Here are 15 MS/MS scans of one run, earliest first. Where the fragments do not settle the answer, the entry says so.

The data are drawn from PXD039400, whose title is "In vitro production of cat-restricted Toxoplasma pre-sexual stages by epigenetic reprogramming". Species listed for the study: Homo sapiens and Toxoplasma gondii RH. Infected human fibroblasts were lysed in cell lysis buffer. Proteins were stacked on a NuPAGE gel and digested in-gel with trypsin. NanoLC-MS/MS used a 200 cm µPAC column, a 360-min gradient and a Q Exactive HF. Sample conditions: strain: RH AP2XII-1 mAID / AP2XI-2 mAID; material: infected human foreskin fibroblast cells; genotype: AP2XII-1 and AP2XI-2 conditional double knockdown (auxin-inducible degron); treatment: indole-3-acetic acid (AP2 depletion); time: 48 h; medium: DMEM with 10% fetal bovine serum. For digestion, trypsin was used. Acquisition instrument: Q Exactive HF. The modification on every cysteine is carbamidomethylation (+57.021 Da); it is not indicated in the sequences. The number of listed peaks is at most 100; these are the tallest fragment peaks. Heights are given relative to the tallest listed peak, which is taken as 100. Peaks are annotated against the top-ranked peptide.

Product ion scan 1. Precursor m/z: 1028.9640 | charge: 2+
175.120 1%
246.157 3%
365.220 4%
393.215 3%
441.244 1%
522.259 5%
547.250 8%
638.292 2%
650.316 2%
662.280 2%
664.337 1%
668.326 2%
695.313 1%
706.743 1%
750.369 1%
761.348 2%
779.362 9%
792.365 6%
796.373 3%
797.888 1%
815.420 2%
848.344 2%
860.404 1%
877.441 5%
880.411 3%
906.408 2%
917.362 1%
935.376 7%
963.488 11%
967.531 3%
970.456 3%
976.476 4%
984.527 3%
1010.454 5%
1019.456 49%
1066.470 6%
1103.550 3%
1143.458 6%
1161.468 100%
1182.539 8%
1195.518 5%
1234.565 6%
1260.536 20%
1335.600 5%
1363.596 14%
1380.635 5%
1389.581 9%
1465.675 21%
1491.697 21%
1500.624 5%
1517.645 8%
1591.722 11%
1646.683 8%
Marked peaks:
- 1161.468: y11
- 1019.456: precursor-H2O²⁺
- 1260.536: y12
- 1389.581: y13
- 779.362: b7-NH3
- 1517.645: y14
- 1646.683: y15
- 547.250: y5
- 935.376: y9
- 1143.458: y11-H2O
- 1500.624: y14-NH3
- 522.259: b5-NH3
- 877.441: b8-H2O
- 246.157: y2
- 1103.550: b10-H2O
- 393.215: b4-NH3
- 650.316: b6-NH3
- 662.280: y6
- 848.344: y8
- 668.326: int. PALEQE
- 917.362: y9-H2O
- 175.120: y1
Putative peptide: QPALEQEVPESGEDGEDAR via the M+1 peak
Estimated probability: 99%
Residues the ladder does not order: Q1-L4, P9-E10, G12-E13, G15-D17

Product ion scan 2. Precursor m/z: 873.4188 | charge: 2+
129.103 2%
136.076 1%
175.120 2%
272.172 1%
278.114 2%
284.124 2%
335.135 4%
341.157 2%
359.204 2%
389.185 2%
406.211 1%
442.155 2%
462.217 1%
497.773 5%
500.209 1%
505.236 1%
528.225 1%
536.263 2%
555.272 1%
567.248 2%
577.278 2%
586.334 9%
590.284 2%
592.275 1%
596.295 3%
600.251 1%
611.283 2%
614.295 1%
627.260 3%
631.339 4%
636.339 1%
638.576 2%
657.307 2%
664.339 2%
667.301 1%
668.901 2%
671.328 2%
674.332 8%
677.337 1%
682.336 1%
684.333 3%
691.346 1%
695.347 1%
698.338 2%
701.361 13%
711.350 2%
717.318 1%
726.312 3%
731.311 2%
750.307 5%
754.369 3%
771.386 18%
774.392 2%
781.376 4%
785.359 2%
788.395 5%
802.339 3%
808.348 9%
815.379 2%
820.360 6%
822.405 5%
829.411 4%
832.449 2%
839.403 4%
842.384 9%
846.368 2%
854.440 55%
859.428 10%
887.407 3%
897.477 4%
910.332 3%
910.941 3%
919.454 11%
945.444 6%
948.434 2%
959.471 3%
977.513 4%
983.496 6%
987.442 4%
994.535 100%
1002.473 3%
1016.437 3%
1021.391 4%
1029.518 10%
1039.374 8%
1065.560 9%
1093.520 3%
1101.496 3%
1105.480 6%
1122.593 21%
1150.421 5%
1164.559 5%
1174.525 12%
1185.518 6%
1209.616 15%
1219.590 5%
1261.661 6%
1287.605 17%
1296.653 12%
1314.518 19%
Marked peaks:
- 994.535: y9
- 1122.593: y11
- 1209.616: y12
- 701.361: y6
- 1296.653: y13
- 586.334: y5
- 1065.560: y10
- 497.773: y9²⁺
- 897.477: y8
- 977.513: y9-NH3
- 684.333: y6-NH3
- 175.120: y1
- 359.204: y3
- 636.339: int. PPVDLN
Putative peptide: ASDSSSSGAPPVDLNPSR via the M+2 peak
Estimated probability: 99%
Residues the ladder does not order: A1-S5, P11-V12, L14-N15, P16-S17

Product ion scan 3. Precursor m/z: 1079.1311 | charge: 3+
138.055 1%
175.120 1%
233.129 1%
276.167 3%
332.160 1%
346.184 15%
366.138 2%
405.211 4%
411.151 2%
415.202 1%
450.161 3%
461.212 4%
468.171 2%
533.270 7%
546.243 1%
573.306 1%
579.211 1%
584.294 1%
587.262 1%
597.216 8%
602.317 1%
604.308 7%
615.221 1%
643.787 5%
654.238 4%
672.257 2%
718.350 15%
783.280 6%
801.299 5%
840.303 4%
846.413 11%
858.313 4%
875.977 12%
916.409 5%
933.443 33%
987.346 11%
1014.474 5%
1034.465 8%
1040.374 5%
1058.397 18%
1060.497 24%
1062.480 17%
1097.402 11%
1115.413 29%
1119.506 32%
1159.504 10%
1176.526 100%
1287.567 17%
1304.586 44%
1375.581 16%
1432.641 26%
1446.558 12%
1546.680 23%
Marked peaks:
- 1176.526: y11
- 1304.586: y12
- 933.443: y8
- 1119.506: y10
- 1115.413: b12
- 1432.641: y14
- 1060.497: y20²⁺
- 1546.680: y15
- 1058.397: b11
- 1287.567: y12-NH3
- 1062.480: y9
- 718.350: y6
- 1446.558: b15
- 846.413: y7
- 1097.402: b12-H2O
- 987.346: b10
- 1159.504: y11-NH3
- 597.216: b6-H2O
- 604.308: y5
- 533.270: y4
- 783.280: b8-H2O
- 1040.374: b11-H2O
- 801.299: b8
- 643.787: y12-H2O²⁺
- 916.409: y8-NH3
- 654.238: b7-H2O
- 405.211: y3
- 858.313: b9
- 840.303: b9-H2O
- 276.167: y2
- 411.151: b4-H2O
- 672.257: b7
- 468.171: b5-H2O
- 615.221: b6
- 175.120: y1
- 332.160: int. PYA
Putative peptide: EPDSGEGEGEAGPYALENGAQGGESQNAQETR via the M+1 peak
Estimated probability: 99%
Residues the ladder does not order: E1-E6, P13-A15, L16-E17, G19-A20

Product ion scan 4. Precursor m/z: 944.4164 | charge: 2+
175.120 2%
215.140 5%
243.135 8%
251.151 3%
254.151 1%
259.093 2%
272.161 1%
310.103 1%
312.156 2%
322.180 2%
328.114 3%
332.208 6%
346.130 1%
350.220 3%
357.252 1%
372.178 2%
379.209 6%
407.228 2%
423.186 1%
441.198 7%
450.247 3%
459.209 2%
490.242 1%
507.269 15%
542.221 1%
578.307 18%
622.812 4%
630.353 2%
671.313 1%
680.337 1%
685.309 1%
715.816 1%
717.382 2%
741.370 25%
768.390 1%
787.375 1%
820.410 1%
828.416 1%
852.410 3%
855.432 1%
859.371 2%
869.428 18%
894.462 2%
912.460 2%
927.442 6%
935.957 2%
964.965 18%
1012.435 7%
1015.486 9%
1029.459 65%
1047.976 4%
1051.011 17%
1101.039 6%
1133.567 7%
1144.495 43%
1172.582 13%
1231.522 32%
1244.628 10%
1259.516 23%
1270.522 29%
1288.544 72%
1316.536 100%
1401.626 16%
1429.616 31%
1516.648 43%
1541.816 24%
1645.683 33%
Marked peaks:
- 1316.536: y12
- 1029.459: y9
- 1144.495: y10
- 1516.648: y14
- 1645.683: y15
- 1429.616: y13
- 741.370: y7
- 1259.516: y11
- 578.307: y6
- 869.428: y8
- 507.269: y5
- 243.135: b2
- 441.198: b4-H2O
- 1012.435: y9-NH3
- 379.209: y3
- 215.140: a2
- 450.247: y4
- 852.410: y8-NH3
- 175.120: y1
- 372.178: b3
- 459.209: b4
- 259.093: int. EE
- 859.371: b8
- 490.242: y5-NH3
Putative peptide: IEESLGS[+27.9949]DCQYAGAGFR
Estimated probability: 85%
Residues the ladder does not order: I1-E2, G15-F16

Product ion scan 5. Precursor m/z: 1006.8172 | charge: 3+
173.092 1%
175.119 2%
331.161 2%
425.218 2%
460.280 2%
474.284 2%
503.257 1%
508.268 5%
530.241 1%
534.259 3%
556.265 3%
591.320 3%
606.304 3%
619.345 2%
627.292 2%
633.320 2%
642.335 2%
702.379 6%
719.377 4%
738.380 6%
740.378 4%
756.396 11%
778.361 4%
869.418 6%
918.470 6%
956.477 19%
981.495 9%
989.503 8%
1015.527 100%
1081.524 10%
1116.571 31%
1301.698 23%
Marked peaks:
- 1015.527: y9
- 1116.571: y10
- 756.396: b8
- 981.495: b10
- 738.380: b8-H2O
- 918.470: y8
- 508.268: y9²⁺
- 719.377: y6
- 591.320: y5
- 606.304: b12²⁺
- 460.280: y4
- 627.292: int. PAQQMA
- 425.218: int. PAQQ
- 331.161: b4
- 173.092: b2
Putative peptide: TAASPAKEPQETAESTDWTPAQQMALEK via the M+2 peak
Estimated probability: 90%
Residues the ladder does not order: T1-A2, A3-S4, P5-E8, P9-Q10, E11-T12, A13-W18, A21-Q22, A25-K28

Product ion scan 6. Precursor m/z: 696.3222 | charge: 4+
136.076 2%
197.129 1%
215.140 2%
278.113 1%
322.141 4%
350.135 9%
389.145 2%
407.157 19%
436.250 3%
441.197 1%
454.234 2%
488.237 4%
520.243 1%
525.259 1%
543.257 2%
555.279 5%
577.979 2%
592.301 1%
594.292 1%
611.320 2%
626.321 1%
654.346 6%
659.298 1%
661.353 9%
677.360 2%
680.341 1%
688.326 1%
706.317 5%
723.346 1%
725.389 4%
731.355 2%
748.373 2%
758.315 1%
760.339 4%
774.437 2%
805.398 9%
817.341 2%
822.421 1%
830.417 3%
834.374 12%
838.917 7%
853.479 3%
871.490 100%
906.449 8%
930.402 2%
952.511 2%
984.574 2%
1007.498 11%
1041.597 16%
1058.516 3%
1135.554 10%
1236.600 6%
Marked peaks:
- 1007.498: y8
- 1135.554: y10
- 805.398: y6
- 906.449: y7
- 1236.600: y11
- 748.373: y5
- 215.140: a2
- 930.402: b18-NH3²⁺
- 611.320: y4
- 731.355: y5-NH3
- 594.292: y4-NH3
- 441.197: b4-H2O
- 197.129: y3²⁺
Putative peptide: ELTDATFEHDTQASTGATTGHW[+31.9898]FVK
Estimated probability: 40%

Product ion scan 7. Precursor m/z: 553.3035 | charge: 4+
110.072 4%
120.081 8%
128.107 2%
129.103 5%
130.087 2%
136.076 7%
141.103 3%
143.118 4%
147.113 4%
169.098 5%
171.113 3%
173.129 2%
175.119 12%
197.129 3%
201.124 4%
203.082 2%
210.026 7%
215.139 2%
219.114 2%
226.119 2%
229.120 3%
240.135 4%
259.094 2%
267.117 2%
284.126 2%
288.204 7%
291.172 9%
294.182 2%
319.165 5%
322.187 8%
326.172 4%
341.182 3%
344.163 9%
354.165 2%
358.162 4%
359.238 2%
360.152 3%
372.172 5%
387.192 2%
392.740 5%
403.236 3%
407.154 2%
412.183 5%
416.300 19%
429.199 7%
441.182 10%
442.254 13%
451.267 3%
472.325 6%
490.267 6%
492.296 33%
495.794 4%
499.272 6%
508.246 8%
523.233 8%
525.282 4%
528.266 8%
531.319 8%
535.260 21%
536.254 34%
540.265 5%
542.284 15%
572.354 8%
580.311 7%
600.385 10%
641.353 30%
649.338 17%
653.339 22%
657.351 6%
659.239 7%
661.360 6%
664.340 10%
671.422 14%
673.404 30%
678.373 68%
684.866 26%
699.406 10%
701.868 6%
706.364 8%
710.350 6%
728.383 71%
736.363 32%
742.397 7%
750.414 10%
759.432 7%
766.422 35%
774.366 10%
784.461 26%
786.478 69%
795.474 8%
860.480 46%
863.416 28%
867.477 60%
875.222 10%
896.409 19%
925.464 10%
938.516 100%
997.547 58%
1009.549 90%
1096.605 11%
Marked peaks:
- 728.383: y13²⁺
- 997.547: y8
- 860.480: y7
- 766.422: b15-H2O²⁺
- 641.353: b6
- 684.866: y12²⁺
- 416.300: y3
- 1096.605: y9
- 531.319: y4
- 528.266: b5
- 429.199: int. AVEE
- 742.397: y6-NH3
- 759.432: y6
- 499.272: y8²⁺
- 490.267: y8-H2O²⁺
- 129.103: y1-H2O
- 358.162: int. VEE
- 110.072: imm. H
- 143.118: a2
- 147.113: y1
- 360.152: int. SSGQ
- 171.113: b2
- 130.087: y1-NH3
Putative peptide: VAVEELLSSGQVHTVEDLRK via the M+1 peak
Estimated probability: 99%
Residues the ladder does not order: V1-A2, V3-E5, S9-Q11, V15-E16, L18-R19

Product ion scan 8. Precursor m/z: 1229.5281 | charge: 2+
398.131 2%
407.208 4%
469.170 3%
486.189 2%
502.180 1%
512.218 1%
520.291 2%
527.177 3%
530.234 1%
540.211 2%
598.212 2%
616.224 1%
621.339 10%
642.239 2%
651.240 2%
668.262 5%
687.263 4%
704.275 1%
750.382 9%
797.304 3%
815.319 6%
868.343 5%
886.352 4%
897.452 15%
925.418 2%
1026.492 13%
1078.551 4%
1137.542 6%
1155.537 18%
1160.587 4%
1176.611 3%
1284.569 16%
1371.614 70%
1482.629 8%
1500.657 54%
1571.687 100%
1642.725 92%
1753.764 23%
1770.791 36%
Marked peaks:
- 1571.687: y13
- 1642.725: y14
- 1371.614: y11
- 1500.657: y12
- 1770.791: y15
- 1753.764: y15-NH3
- 1155.537: y9
- 1284.569: y10
- 897.452: y7
- 1026.492: y8
- 621.339: y5
- 750.382: y6
- 815.319: b9
- 868.343: b10-H2O
- 687.263: b8
- 407.208: y3
- 886.352: b10
- 797.304: b9-H2O
- 598.212: b7-H2O
- 520.291: y4
- 616.224: b7
- 502.180: b5
Putative peptide: AEEGDGGAQAAESEEEFETLMTR via the M+1 peak
Estimated probability: 99%
Residues the ladder does not order: A1-D5, M21-R23

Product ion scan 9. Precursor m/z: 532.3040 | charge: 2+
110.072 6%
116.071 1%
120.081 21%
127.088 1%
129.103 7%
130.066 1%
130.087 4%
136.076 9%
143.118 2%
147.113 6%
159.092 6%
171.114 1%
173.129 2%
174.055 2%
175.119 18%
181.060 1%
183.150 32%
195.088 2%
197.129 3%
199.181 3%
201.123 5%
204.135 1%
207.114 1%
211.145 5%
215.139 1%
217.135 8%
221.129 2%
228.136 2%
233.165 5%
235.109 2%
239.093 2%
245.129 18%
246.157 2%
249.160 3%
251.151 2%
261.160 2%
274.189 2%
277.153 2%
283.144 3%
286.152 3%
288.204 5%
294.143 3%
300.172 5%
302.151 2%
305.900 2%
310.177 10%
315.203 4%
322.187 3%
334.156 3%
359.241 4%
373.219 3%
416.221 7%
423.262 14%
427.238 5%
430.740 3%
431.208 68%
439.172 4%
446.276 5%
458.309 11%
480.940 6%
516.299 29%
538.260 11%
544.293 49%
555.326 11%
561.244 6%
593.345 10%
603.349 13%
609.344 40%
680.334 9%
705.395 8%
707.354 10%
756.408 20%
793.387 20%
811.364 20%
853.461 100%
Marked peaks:
- 853.461: y6
- 431.208: int. PFW
- 544.293: int. IPFW
- 609.344: y4
- 183.150: a2
- 120.081: imm. F
- 756.408: y5
- 423.262: y3
- 310.177: y2
- 707.354: int. PFWLY
- 136.076: imm. Y
- 129.103: y1-H2O
- 159.092: imm. W
- 147.113: y1
- 211.145: b2
- 427.238: y6²⁺
- 130.087: y1-NH3
Putative peptide: PIPFWLYK
Estimated probability: 99%
Residues the ladder does not order: P1-I2

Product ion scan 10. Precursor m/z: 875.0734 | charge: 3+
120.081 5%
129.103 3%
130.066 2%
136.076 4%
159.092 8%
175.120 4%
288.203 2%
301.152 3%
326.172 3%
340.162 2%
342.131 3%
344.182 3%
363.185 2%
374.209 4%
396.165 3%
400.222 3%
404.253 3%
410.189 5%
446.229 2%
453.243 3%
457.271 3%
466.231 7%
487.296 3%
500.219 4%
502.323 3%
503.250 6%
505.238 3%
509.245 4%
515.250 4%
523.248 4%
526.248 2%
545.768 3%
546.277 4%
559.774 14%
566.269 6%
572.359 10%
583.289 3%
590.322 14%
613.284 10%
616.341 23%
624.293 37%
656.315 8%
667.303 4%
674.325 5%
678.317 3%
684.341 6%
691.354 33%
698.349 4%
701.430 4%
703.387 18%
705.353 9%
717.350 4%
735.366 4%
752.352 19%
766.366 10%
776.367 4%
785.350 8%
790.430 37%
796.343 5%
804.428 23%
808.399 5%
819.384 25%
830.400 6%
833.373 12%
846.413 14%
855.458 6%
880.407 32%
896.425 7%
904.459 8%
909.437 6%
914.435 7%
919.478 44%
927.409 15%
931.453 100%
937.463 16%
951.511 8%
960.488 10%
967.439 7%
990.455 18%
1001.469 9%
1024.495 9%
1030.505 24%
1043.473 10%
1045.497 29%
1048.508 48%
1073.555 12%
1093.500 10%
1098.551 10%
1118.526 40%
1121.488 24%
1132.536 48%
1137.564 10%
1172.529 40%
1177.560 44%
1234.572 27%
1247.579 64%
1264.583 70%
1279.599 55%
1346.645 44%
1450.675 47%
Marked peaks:
- 1264.583: y11
- 1247.579: y11-NH3
- 1048.508: y9
- 1450.675: y12
- 919.478: y8
- 1177.560: y10
- 1172.529: b11
- 624.293: y11-NH3²⁺
- 790.430: y7
- 880.407: b9
- 1030.505: y9-H2O
- 752.352: b8
- 703.387: y6
- 927.409: y15-NH3²⁺
- 572.359: y5
- 1043.473: b10
- 159.092: imm. W
- 566.269: b7
- 509.245: b6
- 136.076: imm. Y
- 175.120: y1
- 396.165: b5
- 288.203: y2
Putative peptide: GGHGSIGWQYEWSEEESMGNILR via the M+1 peak
Estimated probability: 90%
Residues the ladder does not order: G1-S5, G19-I21

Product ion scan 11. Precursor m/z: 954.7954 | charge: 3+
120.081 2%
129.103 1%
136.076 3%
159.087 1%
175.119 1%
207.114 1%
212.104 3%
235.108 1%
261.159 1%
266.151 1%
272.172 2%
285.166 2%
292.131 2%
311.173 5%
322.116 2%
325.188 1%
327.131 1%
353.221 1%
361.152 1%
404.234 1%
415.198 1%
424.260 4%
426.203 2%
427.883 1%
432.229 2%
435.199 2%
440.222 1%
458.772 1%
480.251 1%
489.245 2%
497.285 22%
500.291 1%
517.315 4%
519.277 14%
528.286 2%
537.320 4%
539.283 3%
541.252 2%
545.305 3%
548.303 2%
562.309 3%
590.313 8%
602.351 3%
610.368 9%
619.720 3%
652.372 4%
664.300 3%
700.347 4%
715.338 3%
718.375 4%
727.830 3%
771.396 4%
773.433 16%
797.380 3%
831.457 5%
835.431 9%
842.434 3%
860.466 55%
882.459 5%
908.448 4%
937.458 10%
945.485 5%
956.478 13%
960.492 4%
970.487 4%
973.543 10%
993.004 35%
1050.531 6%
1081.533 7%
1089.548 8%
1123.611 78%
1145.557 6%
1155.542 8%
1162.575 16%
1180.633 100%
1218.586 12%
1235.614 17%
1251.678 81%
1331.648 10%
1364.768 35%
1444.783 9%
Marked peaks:
- 860.466: y7
- 497.285: y4
- 1235.614: b11-H2O
- 773.433: y6
- 973.543: y8
- 610.368: y5
- 797.380: b7
- 136.076: imm. Y
- 120.081: imm. F
- 272.172: y2
- 175.119: y1
- 480.251: y4-NH3
- 207.114: a2
- 235.108: b2
Putative peptide: AYYQSLAQAKEEEDDFLSYLPQPR via the M+1 peak
Estimated probability: 90%
Residues the ladder does not order: A1-Y2, Y3-A7, Q8-F16, P21-Q22

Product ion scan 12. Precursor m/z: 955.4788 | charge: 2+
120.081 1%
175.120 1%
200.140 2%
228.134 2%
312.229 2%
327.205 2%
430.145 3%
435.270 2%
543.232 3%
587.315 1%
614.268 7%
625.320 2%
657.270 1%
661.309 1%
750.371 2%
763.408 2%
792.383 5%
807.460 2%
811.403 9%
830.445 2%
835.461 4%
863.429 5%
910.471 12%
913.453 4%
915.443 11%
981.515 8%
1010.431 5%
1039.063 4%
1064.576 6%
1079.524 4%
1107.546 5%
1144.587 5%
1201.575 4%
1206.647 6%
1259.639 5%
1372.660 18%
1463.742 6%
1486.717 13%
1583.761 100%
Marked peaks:
- 1583.761: y15
- 1372.660: y13
- 1486.717: y14
- 910.471: y7
- 811.403: y6
- 981.515: y8
- 1144.587: y9
- 792.383: y15²⁺
- 200.140: a2
- 327.205: b3
- 435.270: y3
- 228.134: b2
- 120.081: imm. F
- 175.120: y1
Putative peptide: NLVPNGGGGYAVFNDIFR
Estimated probability: 99%
Residues the ladder does not order: N1-L2, F13-D15, I16-F17

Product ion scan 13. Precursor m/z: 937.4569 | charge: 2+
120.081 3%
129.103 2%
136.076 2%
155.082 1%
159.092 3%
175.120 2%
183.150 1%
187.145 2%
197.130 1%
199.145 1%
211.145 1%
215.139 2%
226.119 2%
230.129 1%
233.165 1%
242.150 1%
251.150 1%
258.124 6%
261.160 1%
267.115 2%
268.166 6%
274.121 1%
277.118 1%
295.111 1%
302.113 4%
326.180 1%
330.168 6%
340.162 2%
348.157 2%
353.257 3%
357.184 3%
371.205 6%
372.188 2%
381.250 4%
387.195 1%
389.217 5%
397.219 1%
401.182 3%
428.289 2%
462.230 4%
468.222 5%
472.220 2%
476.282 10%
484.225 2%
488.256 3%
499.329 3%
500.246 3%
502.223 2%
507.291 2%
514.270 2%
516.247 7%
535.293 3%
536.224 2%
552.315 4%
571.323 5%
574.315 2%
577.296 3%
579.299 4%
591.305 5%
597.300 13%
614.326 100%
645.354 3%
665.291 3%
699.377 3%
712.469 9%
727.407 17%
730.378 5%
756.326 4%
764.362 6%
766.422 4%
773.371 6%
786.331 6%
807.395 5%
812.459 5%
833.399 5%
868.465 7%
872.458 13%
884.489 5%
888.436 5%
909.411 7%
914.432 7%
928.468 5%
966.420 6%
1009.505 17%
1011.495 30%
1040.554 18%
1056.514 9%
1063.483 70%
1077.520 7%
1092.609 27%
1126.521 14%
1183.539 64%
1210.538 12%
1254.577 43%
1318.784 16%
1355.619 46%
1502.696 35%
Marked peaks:
- 1183.539: y10
- 1355.619: y12
- 1254.577: y11
- 1502.696: y13
- 1011.495: y8
- 1126.521: y9
- 476.282: y4
- 371.205: b3
- 258.124: b2
- 330.168: int. LDT
- 591.305: y5
- 159.092: imm. W
- 120.081: imm. F
- 175.120: y1
- 230.129: a2
Putative peptide: WALFTAGDCFLDTSIR via the M+1 peak
Estimated probability: 99%
Residues the ladder does not order: W1-A2, C9-L11, T13-I15

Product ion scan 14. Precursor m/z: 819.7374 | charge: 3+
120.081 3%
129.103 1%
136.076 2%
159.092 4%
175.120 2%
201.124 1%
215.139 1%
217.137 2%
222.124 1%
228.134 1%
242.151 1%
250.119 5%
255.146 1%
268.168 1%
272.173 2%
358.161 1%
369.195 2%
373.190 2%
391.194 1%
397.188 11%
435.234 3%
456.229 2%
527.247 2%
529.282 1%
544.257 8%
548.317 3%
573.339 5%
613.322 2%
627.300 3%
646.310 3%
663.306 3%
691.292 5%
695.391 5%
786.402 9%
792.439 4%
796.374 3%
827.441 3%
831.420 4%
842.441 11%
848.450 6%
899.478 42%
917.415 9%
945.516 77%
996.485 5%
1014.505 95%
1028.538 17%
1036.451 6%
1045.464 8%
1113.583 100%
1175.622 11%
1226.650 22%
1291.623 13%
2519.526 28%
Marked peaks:
- 1113.583: y9
- 1014.505: y8
- 899.478: y7
- 1226.650: y10
- 842.441: y6
- 917.415: b9
- 1045.464: b11
- 695.391: y5
- 159.092: imm. W
- 120.081: imm. F
- 548.317: y4
- 435.234: y3
- 373.190: b3
- 272.173: y2
- 175.120: y1
- 136.076: imm. Y
- 217.137: a2
- 529.282: b5
- 255.146: y2-NH3
- 242.151: int. IQ
Putative peptide: MIQGVSDEGAGWIVN[+0.9840]GFFLYPR
Estimated probability: 99%
Residues the ladder does not order: M1-Q3, G4-V5, S6-G9, A10-G11

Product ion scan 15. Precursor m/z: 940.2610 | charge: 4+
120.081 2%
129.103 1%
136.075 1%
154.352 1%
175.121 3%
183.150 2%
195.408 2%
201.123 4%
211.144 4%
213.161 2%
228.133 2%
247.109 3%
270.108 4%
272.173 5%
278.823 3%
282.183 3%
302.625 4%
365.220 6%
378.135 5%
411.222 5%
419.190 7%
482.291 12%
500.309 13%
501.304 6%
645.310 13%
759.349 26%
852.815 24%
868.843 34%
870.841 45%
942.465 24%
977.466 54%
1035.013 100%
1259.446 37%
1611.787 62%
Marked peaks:
- 1035.013: y19²⁺
- 977.466: y8
- 942.465: y17-NH3²⁺
- 500.309: b5
- 482.291: b5-H2O
- 411.222: int. PLAE
- 201.123: b2
- 211.144: int. PL
- 270.108: int. GPD
- 175.121: y1
- 282.183: int. LAP
- 120.081: imm. F
- 213.161: int. VI
- 183.150: int. PL-CO
Putative peptide: SILSVIVGPDLAPLAELPAESILSGVHTPQLSDFDR via the M+1 peak
Estimated probability: 60%